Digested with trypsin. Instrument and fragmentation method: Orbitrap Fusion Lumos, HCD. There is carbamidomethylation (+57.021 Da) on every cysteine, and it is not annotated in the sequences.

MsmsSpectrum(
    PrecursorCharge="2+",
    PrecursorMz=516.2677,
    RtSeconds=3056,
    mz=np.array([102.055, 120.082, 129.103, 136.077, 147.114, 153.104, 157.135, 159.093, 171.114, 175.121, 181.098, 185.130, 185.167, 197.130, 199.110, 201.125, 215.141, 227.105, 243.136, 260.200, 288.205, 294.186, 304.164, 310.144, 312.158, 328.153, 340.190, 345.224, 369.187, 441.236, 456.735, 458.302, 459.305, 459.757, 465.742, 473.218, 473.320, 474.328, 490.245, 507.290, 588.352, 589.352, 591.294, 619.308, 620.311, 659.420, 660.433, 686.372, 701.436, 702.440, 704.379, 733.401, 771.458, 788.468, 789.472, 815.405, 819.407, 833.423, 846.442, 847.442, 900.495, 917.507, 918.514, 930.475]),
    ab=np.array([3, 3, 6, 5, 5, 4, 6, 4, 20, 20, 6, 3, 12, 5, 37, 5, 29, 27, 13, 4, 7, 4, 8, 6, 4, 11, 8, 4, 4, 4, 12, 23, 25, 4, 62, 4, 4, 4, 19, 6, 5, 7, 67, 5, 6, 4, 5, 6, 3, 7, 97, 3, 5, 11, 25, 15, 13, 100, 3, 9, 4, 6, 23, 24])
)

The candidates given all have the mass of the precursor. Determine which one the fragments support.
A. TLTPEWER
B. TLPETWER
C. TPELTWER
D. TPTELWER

Select C (TPELTWER).

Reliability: 99%
Assigned peaks:
m/z 833.423: y6
m/z 704.379: y5
m/z 591.294: y4
m/z 465.742: y7(2+)
m/z 199.110: b2
m/z 215.141: int LT
m/z 227.105: int PE
m/z 930.475: y7
m/z 171.114: a2
m/z 175.121: y1
m/z 490.245: y3
m/z 815.405: y6-H2O
m/z 243.136: int EL
m/z 456.735: y7-H2O(2+)
m/z 328.153: b3
m/z 340.190: int PEL
m/z 304.164: y2
m/z 181.098: b2-H2O
m/z 310.144: b3-H2O
m/z 686.372: y5-H2O
m/z 197.130: int LT-H2O
m/z 441.236: b4
m/z 473.218: y3-NH3
m/z 159.093: immonium W
m/z 102.055: immonium E